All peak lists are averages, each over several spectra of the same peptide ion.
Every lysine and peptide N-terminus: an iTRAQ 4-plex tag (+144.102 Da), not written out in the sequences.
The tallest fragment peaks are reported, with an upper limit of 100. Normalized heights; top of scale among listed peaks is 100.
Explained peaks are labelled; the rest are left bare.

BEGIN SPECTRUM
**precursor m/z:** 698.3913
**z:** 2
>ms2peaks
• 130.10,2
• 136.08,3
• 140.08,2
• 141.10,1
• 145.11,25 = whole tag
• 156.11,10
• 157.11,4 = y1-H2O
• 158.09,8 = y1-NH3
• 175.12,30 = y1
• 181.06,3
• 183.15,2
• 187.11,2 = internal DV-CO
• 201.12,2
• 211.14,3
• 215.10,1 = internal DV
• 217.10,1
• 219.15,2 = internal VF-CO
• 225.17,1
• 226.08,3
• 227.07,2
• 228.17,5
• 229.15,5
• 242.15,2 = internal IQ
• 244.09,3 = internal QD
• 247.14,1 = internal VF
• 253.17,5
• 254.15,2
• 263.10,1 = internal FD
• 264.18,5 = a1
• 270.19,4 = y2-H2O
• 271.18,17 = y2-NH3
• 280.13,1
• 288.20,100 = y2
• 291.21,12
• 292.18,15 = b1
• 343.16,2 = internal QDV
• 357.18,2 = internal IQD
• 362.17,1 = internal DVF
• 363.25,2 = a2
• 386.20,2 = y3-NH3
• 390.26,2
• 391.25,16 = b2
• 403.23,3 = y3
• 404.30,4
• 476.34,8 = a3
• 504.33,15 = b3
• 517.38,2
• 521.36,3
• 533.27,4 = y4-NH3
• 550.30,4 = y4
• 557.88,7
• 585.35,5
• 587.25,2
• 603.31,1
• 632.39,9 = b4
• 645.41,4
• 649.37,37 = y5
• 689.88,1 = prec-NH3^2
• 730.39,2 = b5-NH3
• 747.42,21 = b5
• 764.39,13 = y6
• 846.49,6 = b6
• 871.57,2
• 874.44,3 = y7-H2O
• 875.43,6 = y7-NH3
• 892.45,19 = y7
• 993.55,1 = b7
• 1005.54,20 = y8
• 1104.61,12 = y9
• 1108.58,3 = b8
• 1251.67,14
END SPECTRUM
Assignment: FVIQDVFDLR (0.99)

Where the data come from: Sample source (organism): Plasmodium falciparum. Frag. method: HCD.